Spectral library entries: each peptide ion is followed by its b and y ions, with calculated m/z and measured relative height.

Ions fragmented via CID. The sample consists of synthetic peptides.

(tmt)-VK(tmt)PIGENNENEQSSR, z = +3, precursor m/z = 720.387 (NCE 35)
262.151 : 69 y2
329.239 : 310 b1
343.752 : 551 b2++
349.183 : 103 y3
392.278 : 103 b3++
448.820 : 482 b4++
477.242 : 723 y4
539.231 : 69 y9++
541.852 : 999 b6++
598.874 : 551 b7++
603.753 : 69 y10++
606.284 : 172 y5
655.895 : 517 b8++
686.497 : 344 b2
688.805 : 413 y12++
737.332 : 69 y13++
777.438 : 241 b10++
841.959 : 896 b11++
849.370 : 103 y7
896.633 : 103 b4
905.989 : 413 b12++
915.961 : 792 y14++
949.505 : 207 b13++
953.655 : 34 b5
963.413 : 207 y8
993.021 : 344 b14++
1077.456 : 310 y9
1082.697 : 34 b6
1196.740 : 34 b7
1206.498 : 69 y10
1263.520 : 241 y11
1473.656 : 276 y13

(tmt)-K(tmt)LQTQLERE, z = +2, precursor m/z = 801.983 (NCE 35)
304.162 : 140 y2
433.204 : 40 y3
465.313 : 50 b4++
529.342 : 360 b5++
546.288 : 70 y4
585.884 : 210 b6++
587.428 : 360 b1
650.405 : 450 b7++
674.347 : 60 y5
700.512 : 130 b2
728.456 : 999 b8++
775.394 : 140 y6
828.571 : 180 b3
903.453 : 110 y7
929.618 : 80 b4
1016.537 : 360 y8
1057.677 : 160 b5
1170.761 : 100 b6
1299.804 : 350 b7

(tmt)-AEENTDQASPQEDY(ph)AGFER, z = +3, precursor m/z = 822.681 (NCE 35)
304.162 : 40 y2
430.250 : 30 b2
451.230 : 30 y3
508.251 : 90 y4
533.698 : 10 y8++
559.292 : 30 b3
579.289 : 150 y5
597.727 : 20 y9++
646.253 : 999 y10++
673.335 : 60 b4
689.769 : 709 y11++
725.288 : 110 y12++
774.383 : 160 b5
789.317 : 70 y13++
846.831 : 30 y14++
889.410 : 110 b6
897.354 : 10 y15++
937.345 : 100 y7
1017.469 : 130 b7
1018.897 : 50 y17++
1066.388 : 60 y8
1083.418 : 20 y18++
1088.506 : 340 b8
1175.538 : 589 b9
1194.446 : 20 y9
1291.499 : 190 y10
1378.531 : 50 y11
1400.649 : 10 b11

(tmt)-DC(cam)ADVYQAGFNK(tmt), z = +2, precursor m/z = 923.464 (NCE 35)
345.197 : 110 b1
376.276 : 100 y1
490.319 : 80 y2
505.228 : 70 b2
576.265 : 70 b3
637.387 : 60 y3
691.292 : 999 b4
694.409 : 250 y4
765.446 : 250 y5
790.360 : 250 b5
893.504 : 170 y6
953.424 : 150 b6
1056.568 : 290 y7
1081.482 : 210 b7
1152.519 : 140 b8
1155.636 : 579 y8
1209.541 : 60 b9
1270.663 : 80 y9
1341.700 : 40 y10
1356.609 : 50 b10
1470.652 : 70 b11
1501.731 : 130 y11

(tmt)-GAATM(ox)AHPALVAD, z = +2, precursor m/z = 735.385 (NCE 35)
429.266 : 80 b3
443.226 : 130 b7++
491.753 : 30 b8++
527.271 : 220 b9++
530.314 : 10 b4
583.813 : 719 b10++
585.324 : 230 y6
633.347 : 999 b11++
668.866 : 649 b12++
677.349 : 60 b5
722.383 : 20 y7
748.386 : 70 b6
793.420 : 30 y8
885.445 : 380 b7

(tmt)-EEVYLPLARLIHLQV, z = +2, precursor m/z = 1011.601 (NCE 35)
359.229 : 60 y3
488.255 : 200 b2
496.288 : 90 y4
580.369 : 40 y10++
587.324 : 270 b3
609.372 : 20 y5
650.877 : 50 b9++
707.419 : 50 b10++
718.443 : 20 y12++
722.456 : 140 y6
750.387 : 549 b4
763.961 : 70 b11++
832.490 : 719 b12++
863.471 : 519 b5
878.557 : 120 y7
889.032 : 599 b13++
949.594 : 30 y8
953.062 : 999 b14++
960.524 : 30 b6
1062.678 : 20 y9
1073.608 : 30 b7
1159.731 : 879 y10
1272.815 : 180 y11
1300.746 : 20 b9
1413.830 : 40 b10
1435.878 : 200 y12
1526.914 : 160 b11
1534.947 : 150 y13
1663.989 : 80 y14
1777.057 : 10 b13

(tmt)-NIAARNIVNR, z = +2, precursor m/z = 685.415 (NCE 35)
289.162 : 33 y2
344.213 : 229 b1
378.240 : 49 b5++
386.233 : 16 y6++
388.230 : 33 y3
421.751 : 16 y7++
435.261 : 82 b6++
457.297 : 213 b2
491.803 : 98 b7++
501.314 : 82 y4
513.812 : 82 y9++
528.334 : 197 b3
541.338 : 197 b8++
598.359 : 999 b9++
599.371 : 540 b4
615.357 : 213 y5
755.473 : 115 b5
771.458 : 33 y6
842.495 : 33 y7
869.515 : 82 b6
913.533 : 49 y8
982.600 : 49 b7
1026.617 : 33 y9
1081.668 : 115 b8
1195.711 : 475 b9

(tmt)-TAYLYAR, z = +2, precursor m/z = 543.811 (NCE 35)
175.119 : 320 y1
246.156 : 50 y2
331.218 : 170 b1
402.255 : 240 b2
409.219 : 60 y3
522.303 : 619 y4
565.318 : 370 b3
678.402 : 999 b4
685.367 : 180 y5
756.404 : 390 y6
841.466 : 839 b5
912.503 : 639 b6

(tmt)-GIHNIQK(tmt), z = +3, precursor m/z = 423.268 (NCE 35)
252.671 : 20 y2++
269.171 : 120 b3++
287.192 : 10 b1
309.213 : 60 y3++
326.192 : 999 b4++
366.234 : 30 y4++
376.276 : 270 y1
382.734 : 350 b5++
400.276 : 90 b2
446.764 : 70 b6++
491.306 : 10 y6++
504.334 : 619 y2
537.335 : 210 b3
617.418 : 170 y3
651.378 : 40 b4
731.461 : 20 y4
764.462 : 10 b5

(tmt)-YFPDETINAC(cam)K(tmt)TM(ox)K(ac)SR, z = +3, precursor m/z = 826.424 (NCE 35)
262.151 : 10 y2
393.234 : 270 b1
432.257 : 40 y3
519.302 : 20 y6++
540.302 : 330 b2
579.292 : 20 y4
599.318 : 40 y7++
634.836 : 40 y8++
637.355 : 10 b3
680.340 : 60 y5
691.858 : 70 y9++
748.400 : 40 y10++
752.382 : 629 b4
798.924 : 999 y11++
863.445 : 490 y12++
881.424 : 190 b5
899.466 : 200 b11++
920.958 : 40 y13++
949.990 : 70 b12++
969.485 : 440 y14++
982.472 : 170 b6
1023.507 : 50 b13++
1037.598 : 30 y6
1043.019 : 280 y15++
1095.556 : 90 b7
1108.560 : 40 b14++
1152.076 : 140 b15++
1197.628 : 30 y7
1209.599 : 50 b8
1268.665 : 20 y8
1280.636 : 40 b9
1382.708 : 20 y9
1440.667 : 20 b10
1495.792 : 20 y10

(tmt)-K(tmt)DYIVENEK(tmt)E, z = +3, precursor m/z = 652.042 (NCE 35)
294.218 : 30 b1++
351.731 : 999 b2++
433.263 : 360 b3++
488.761 : 30 y6++
489.805 : 549 b4++
505.318 : 240 y2
539.339 : 470 b5++
545.303 : 60 y7++
587.428 : 110 b1
603.860 : 679 b6++
626.835 : 40 y8++
634.361 : 180 y3
660.882 : 100 b7++
702.455 : 60 b2
725.403 : 280 b8++
748.404 : 300 y4
865.518 : 20 b3
877.446 : 220 y5
976.515 : 210 y6
978.602 : 70 b4
1077.671 : 30 b5
1089.599 : 50 y7
1206.714 : 10 b6
1252.662 : 160 y8